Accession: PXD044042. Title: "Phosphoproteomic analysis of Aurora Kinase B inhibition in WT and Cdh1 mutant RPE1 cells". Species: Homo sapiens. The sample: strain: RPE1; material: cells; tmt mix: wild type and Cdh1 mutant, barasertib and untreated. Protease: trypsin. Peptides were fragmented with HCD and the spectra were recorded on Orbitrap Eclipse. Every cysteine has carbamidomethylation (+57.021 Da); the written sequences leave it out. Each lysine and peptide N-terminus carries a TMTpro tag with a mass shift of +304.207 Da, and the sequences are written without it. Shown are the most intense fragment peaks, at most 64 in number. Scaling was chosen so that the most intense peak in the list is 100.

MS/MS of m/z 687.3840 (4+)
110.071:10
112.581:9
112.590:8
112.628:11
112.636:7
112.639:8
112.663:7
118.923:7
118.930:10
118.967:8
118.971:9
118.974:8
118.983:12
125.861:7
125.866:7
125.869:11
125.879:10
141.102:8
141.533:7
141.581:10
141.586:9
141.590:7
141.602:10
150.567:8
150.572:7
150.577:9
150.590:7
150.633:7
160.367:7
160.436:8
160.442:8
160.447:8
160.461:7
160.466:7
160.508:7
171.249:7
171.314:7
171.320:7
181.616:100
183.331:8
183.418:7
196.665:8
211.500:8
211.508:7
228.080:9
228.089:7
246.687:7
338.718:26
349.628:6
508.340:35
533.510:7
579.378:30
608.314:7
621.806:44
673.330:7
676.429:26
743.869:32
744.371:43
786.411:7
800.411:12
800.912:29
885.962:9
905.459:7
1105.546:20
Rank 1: DEGWLAEHMLILGITSPAGK (90%)
Mods: only the fixed ones
Monoisotopic mass: 2745.5021 Da
Mass error: +1.8 ppm
Matched intensity: 35%
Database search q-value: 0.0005
Order taken from the database: D1-L5, A6-E7, M9-L10, L12-S16, G19-K20
Ion assignments:
* 110.071 = imm(H)
* 338.718 = y4++
* 508.340 = y2
* 579.378 = y3
* 621.806 = b8++
* 676.429 = y4
* 743.869 = b10++
* 744.371 = b10++ isotope
* 800.411 = b11++
* 905.459 = b5
* 1105.546 = b7